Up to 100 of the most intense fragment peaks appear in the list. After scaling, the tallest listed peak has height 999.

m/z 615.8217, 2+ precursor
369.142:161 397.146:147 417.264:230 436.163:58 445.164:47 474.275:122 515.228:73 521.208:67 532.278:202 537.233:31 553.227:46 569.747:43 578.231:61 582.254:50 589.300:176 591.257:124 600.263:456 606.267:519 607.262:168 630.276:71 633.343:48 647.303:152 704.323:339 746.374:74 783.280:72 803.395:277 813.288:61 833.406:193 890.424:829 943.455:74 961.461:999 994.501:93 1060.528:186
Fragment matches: y3 +LE[+57.0215]R (474.275), y4 +D (589.300), y5 +D (704.323), y6 +V (803.395), y7 +S (890.424), y8 +A (961.461), y9 +V (1060.528), y8-18 (943.455)
Best hit: GLVASVDDLE[+57.0215]R (medium, 65%)
Precursor neutral mass: 1229.629 Da

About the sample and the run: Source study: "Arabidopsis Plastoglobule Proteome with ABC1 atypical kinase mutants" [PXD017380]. Species of origin: Arabidopsis thaliana. The sample: strain: Col-0; time: 2.5 weeks growth; medium: soil, 16 hour photoperiod. Peptides were generated by digestion with trypsin. Instrument: Q Exactive.